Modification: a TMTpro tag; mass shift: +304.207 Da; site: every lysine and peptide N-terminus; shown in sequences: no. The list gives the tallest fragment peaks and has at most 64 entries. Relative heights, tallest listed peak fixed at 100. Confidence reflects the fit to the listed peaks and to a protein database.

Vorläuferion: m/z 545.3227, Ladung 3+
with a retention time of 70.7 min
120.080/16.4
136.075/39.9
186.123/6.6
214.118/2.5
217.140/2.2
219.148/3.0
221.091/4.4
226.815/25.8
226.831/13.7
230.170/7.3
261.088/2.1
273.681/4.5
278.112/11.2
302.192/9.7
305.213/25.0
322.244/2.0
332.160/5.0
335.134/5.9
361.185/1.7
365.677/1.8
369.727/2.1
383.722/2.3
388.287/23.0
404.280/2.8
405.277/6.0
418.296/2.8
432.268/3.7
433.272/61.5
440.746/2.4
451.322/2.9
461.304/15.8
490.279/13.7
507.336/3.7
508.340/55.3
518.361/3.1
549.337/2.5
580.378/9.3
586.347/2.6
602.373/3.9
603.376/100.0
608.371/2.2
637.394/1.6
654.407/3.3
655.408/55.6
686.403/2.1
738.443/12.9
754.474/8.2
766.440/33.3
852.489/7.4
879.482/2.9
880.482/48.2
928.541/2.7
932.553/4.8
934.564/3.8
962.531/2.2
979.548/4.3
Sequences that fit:
1. QLGYNVFKG (confidence 99%)
PTMs: only the fixed ones | Chemical formula: C64[13C]14H122N14[15N]4O19 | Monoisotopic mass: 1632.9485 Da | Matched intensity: 74% | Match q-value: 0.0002 | Order taken from the database: L2-G3, K8-G9
Assigned peaks:
120.080/16.4 (immonium F)
136.075/39.9 (immonium Y)
186.123/6.6 (internal NV-CO)
214.118/2.5 (internal NV)
217.140/2.2 (?)
219.148/3.0 (?)
221.091/4.4 (internal GY)
226.815/25.8 (?)
226.831/13.7 (?)
230.170/7.3 (?)
261.088/2.1 (?)
273.681/4.5 (?)
278.112/11.2 (internal YN)
302.192/9.7 (?)
305.213/25.0 (tag ion)
322.244/2.0 (?)
332.160/5.0 (?)
335.134/5.9 (internal GYN)
361.185/1.7 (internal NVF)
365.677/1.8 (?)
369.727/2.1 (?)
383.722/2.3 (?)
388.287/23.0 (?)
404.280/2.8 (?)
405.277/6.0 (a1)
418.296/2.8 (?)
432.268/3.7 (?)
433.272/61.5 (b1)
440.746/2.4 (?)
451.322/2.9 (?)
461.304/15.8 (?)
490.279/13.7 (?)
507.336/3.7 (?)
508.340/55.3 (y2)
518.361/3.1 (a2)
549.337/2.5 (?)
580.378/9.3 (internal FK)
586.347/2.6 (b3-NH3)
602.373/3.9 (?)
603.376/100.0 (b3)
608.371/2.2 (?)
637.394/1.6 (y3-H2O)
654.407/3.3 (?)
655.408/55.6 (y3)
686.403/2.1 (?)
738.443/12.9 (a4)
754.474/8.2 (y4)
766.440/33.3 (b4)
852.489/7.4 (a5)
879.482/2.9 (?)
880.482/48.2 (b5)
928.541/2.7 (?)
932.553/4.8 (?)
934.564/3.8 (?)
962.531/2.2 (b6-NH3)
979.548/4.3 (b6)

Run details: The peptides come from proteins digested with trypsin. The data come from Orbitrap Fusion Lumos.